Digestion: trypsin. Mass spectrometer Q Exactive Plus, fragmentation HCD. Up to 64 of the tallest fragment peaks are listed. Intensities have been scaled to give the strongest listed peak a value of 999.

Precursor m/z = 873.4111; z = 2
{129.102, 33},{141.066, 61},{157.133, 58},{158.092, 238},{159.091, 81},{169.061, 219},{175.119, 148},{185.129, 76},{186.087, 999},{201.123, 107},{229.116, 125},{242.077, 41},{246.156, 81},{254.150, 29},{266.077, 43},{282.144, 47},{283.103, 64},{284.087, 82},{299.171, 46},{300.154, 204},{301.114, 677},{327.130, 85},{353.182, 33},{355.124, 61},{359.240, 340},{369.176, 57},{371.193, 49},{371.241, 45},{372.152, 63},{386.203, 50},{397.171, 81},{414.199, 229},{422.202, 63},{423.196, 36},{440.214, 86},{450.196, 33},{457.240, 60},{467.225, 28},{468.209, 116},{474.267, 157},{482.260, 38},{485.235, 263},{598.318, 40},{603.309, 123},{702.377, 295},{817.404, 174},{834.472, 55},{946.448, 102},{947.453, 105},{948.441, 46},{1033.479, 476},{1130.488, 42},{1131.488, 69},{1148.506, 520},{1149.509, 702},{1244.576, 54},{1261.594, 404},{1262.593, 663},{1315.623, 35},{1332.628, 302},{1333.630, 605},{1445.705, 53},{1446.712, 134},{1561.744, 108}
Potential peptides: {"NADLALDSEDVEDLAR": 0.99}
Modifications: none
Chemical formula: C71H116N20O31
Calculated mass: 1744.8115 Da
Explained intensity: 75%
Cleavages seen: 14 of 15
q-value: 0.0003
Order not shown by the fragments: N1-A2
Fragment ions:
b_2 186.087
y_10 isotope 1149.509
b_3 301.114
y_10 1148.506
y_9 1033.479
y_11 1261.594
y_3 359.240
y_12 1332.628
y_6 702.377
b_5 485.235
a_2 158.092
b_4 414.199
b_2-NH3 169.061
int(ADL) 300.154
y_7 817.404
y_4 474.267
y_1 175.119
int(DL) 229.116
y_5 603.309
b_5-NH3 468.209
int(DL-CO) 201.123
y_8 isotope 947.453
y_8 946.448
b_3-NH3 284.087
y_2 246.156
b_4-NH3 397.171
int(LA) 185.129
y_10-NH3 1131.488
b_3-H2O 283.103
y_4-NH3 457.240
int(LA-CO) 157.133
y_13 1445.705
a_4 386.203
int(ADLA) 371.193
y_10-H2O 1130.488
b_6 598.318
b_5-H2O 467.225